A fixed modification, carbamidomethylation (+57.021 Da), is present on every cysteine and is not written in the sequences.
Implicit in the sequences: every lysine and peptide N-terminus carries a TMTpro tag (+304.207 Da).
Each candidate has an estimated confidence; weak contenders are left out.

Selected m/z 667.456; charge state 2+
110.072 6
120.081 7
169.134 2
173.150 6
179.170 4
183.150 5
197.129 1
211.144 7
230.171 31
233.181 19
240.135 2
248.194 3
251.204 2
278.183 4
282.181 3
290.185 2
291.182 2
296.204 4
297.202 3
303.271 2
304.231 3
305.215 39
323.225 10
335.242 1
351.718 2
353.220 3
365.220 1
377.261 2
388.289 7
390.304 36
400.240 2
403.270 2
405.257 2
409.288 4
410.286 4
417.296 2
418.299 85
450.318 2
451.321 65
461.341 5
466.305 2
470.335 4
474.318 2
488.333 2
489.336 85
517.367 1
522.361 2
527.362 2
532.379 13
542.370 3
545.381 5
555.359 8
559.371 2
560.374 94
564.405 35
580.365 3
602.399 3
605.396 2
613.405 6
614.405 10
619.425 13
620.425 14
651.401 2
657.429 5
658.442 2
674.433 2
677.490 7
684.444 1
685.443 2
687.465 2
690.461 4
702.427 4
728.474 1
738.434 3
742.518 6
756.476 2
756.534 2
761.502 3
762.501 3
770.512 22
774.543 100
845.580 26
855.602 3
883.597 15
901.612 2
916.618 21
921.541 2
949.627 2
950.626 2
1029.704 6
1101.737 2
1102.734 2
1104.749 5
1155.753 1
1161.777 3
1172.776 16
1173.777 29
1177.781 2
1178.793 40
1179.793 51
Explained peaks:
m/z 774.543: y4
m/z 560.374: b3
m/z 418.299: b1
m/z 489.336: b2
m/z 451.321: y1
m/z 305.215: intact tag
m/z 390.304: a1
m/z 564.405: y2
m/z 845.580: y5
m/z 770.512: b5
m/z 916.618: y6
m/z 883.597: b6
m/z 532.379: a3
m/z 211.144: internal-PL
m/z 677.490: y3
m/z 742.518: a5
m/z 461.341: a2
m/z 657.429: b4
m/z 183.150: internal-PL-28
m/z 855.602: a6
m/z 282.181: internal-APL
m/z 353.220: internal-AAPL
m/z 240.135: internal-AAP
m/z 756.534: y4-18
Top hit: LAAPLLK
Estimated confidence: secure, 99%
Could also be: -
Modified residues: only the fixed ones
Formula: C51[13C]14H114N10[15N]4O14
Stretches of unproven order: none

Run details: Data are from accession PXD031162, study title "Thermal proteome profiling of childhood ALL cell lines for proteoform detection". Organism of origin: Homo sapiens. The sample: material: cells; health: childhood B cell precursor acute lymphoblastic leukemia; extract: soluble protein after heat treatment; fraction: 56. Proteolysis: trypsin. Spectra were acquired by HCD fragmentation; the instrument was Q Exactive HF.